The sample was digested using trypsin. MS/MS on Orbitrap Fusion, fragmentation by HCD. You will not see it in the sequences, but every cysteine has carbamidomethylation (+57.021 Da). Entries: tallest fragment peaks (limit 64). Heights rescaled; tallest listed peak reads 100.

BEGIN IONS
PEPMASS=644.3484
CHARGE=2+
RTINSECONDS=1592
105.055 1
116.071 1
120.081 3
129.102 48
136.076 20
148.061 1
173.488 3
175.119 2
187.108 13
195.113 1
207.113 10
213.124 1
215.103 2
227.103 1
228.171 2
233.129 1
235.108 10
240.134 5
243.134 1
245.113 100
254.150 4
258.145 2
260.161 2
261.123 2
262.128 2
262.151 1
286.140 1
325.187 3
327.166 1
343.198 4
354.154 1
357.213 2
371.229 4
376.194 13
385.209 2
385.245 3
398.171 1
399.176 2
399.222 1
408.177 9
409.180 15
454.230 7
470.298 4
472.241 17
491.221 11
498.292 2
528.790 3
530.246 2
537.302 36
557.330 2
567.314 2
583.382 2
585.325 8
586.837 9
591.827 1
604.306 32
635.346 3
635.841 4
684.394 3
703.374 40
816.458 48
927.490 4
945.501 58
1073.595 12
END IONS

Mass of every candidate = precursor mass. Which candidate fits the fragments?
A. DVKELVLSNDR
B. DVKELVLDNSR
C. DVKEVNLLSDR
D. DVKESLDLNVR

(B)

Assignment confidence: 99%
Ion assignments:
175.119 y1
187.108 a2
215.103 b2
228.171 internal VK
240.134 internal KE-H2O
243.134 internal EL
258.145 internal KE
262.151 y2
325.187 b3-H2O
343.198 b3
357.213 internal VKE
371.229 internal KEL
376.194 y3
454.230 b4-H2O
470.298 internal VKEL
472.241 b4
491.221 y4
528.790 y9-NH3++
537.302 y9++
557.330 a5
567.314 b5-H2O
585.325 b5
586.837 y10++
604.306 y5
635.346 parent-H2O++
635.841 parent-NH3++
684.394 b6
703.374 y6
816.458 y7
927.490 y8-H2O
945.501 y8
1073.595 y9